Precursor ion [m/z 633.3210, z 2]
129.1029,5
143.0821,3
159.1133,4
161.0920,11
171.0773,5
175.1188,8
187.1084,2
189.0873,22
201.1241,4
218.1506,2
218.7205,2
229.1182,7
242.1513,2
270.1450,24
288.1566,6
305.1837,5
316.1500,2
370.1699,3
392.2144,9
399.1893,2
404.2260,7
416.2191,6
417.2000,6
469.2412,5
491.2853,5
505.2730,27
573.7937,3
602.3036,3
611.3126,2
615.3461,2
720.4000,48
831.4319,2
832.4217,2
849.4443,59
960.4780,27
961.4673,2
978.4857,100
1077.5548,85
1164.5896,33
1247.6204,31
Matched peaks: y1 = 175.1188, y3 = 404.2260, y4 = 505.2730, y6 = 720.4000, y7 = 849.4443, y8 = 978.4857, y9 = 1077.5548, y10 = 1164.5896, b2 = 189.0873, b3 = 288.1566, b4 = 417.2000, y7-H2O = 831.4319, y7-NH3 = 832.4217, y7-H2O 2+ = 416.2191, y8-H2O = 960.4780, y8-NH3 = 961.4673, y10-H2O 2+ = 573.7937, b2-H2O = 171.0773, b3-H2O = 270.1450, b4-H2O = 399.1893, a2 = 161.0920, internal SV-CO = 159.1133, internal SV = 187.1084, internal VE-CO = 201.1241, internal VE = 229.1182, internal SVE = 316.1500
Proposed sequence: TSVEESKTTQR - 99%
Modifications: none; Calculated monoisotopic mass: 1264.6259 Da; Error: +1.2 ppm; Share of listed intensity explained: 86%; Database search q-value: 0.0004; Source protein: Cytohesin-3 (CYTH3, O43739); Residues: 56-66; Neutral mass: 1264.627 Da

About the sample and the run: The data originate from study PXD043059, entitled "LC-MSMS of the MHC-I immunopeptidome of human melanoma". Organism: Homo sapiens. The sample: extract: MHC class I immunoprecipitated peptides. Protease treatment was omitted before the peptides were measured. Which instrument? orbitrap.